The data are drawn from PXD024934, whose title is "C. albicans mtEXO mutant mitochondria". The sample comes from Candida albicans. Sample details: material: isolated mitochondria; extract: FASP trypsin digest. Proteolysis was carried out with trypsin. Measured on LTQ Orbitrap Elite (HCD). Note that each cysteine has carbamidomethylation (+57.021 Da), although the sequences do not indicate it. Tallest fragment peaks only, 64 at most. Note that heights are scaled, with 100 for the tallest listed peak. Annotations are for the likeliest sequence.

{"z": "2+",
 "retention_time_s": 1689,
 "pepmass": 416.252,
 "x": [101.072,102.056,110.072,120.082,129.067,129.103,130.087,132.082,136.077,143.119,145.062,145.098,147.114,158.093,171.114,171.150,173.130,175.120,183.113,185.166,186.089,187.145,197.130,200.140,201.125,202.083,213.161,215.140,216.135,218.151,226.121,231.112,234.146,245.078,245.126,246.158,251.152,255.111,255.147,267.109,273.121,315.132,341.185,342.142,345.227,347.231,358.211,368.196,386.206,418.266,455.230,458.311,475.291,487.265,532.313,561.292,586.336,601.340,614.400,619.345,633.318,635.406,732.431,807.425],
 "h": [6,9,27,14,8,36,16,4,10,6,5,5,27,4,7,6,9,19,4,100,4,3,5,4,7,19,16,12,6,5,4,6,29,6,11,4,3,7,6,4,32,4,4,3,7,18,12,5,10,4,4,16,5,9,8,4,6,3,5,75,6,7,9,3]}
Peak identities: 147.114: y1 +K; 234.146: y2 +S; 347.231: y3 +L; 418.266: y4 +A; 475.291: y5 +G; 532.313: y6 +G; 619.345: y7 +S; 732.431: y8 +I; 213.161: b2 +VI; 129.103: y1-H2O; 130.087: y1-NH3; 216.135: y2-H2O; 201.125: y4-NH3++; 601.340: y7-H2O; 185.166: a2; 145.062: int. SG; 186.089: int. GGA; 202.083: int. SGG
Likeliest peptide: VISGGALSK (confidence 99%)
Chemical formula: C36H66N10O12 | Cleavages seen: 8 of 8 | Protein's organism: Candida albicans | Neutral mass: 830.489 Da
Likely also present: AGSGVIVAR, 2+, precursor 415.25. Ions: 129.067: b2; 175.120: y1; 246.158: y2; 273.121: b4; 345.227: y3; 458.311: y4; 614.400: y6